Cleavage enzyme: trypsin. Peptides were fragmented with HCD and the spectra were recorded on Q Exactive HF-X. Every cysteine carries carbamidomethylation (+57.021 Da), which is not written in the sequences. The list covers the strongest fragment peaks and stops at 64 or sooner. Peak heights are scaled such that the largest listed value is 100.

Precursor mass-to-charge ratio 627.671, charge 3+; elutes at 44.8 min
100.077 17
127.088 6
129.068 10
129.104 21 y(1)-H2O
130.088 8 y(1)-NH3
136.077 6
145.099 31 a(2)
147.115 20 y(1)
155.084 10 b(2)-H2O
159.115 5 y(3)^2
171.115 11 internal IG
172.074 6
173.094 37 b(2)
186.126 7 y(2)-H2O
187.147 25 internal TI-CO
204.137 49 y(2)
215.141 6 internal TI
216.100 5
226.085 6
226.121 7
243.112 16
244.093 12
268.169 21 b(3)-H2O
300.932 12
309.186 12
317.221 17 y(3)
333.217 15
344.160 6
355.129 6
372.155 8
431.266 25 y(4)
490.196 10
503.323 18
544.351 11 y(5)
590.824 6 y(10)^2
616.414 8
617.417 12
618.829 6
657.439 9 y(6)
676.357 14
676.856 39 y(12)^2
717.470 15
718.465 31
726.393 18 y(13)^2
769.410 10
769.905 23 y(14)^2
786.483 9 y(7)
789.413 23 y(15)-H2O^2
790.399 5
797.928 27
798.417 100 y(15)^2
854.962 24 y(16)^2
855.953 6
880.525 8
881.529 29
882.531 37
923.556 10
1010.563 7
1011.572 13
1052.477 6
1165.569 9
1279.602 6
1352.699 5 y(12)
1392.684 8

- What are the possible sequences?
  ATIGSVGN(deam)EQHELINIGK
Confidence: highly likely, 95%
Not ruled out: none

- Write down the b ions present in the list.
  b2.

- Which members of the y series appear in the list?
  y1, y2, y3, y4, y5, y6, y7, y10, y12, y13, y14, y15 and y16.